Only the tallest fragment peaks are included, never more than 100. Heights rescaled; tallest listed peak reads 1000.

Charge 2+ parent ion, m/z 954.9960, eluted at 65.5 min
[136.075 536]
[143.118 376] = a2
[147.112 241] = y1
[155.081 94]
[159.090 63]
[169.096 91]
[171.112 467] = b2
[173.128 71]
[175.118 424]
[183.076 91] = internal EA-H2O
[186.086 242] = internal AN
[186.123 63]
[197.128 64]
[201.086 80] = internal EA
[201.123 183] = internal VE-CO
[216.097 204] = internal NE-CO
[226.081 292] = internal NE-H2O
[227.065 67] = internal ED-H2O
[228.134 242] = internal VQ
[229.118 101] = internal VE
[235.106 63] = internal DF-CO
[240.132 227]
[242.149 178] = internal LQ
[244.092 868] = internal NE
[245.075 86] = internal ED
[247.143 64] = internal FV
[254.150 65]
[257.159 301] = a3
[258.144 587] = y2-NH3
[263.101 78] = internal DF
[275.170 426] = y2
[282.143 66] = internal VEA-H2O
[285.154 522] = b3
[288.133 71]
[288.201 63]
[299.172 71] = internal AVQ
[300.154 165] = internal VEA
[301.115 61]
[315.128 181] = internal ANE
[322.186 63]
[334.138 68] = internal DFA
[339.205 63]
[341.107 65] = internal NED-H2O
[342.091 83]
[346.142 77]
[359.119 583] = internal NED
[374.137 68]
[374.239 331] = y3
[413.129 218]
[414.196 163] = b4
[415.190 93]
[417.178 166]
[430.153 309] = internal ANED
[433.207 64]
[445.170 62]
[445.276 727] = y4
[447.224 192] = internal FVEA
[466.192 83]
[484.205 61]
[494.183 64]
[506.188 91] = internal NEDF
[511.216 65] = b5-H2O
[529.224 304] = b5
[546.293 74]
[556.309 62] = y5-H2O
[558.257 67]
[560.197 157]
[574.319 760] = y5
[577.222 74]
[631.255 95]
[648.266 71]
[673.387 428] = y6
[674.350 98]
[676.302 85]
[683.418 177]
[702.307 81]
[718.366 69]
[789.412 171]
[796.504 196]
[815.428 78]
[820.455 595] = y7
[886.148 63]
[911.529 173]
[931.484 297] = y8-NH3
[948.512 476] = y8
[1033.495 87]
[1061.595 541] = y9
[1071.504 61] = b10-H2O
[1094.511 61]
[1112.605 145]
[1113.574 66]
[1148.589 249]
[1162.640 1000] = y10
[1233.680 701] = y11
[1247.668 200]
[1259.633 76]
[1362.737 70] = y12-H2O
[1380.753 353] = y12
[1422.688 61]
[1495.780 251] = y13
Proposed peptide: VANEDFATLQFVEAVQK [90%]
Elemental formula: C86H133N21O28
Calculated monoisotopic mass: 1907.9629 Da
Error: +7.6 ppm
Matched intensity: 72%
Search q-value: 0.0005
Protein: TNase-like domain-containing protein (PHATRDRAFT_50440, B7GE46)
Position in protein: 208-224
Stretches of unproven order: V1-A2

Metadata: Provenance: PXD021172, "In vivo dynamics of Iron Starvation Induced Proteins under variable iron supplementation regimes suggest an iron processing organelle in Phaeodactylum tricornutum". Sample species: Phaeodactylum tricornutum. Experimental condition: material: cells. The proteins underwent trypsin digestion. Data were collected on Q Exactive Plus.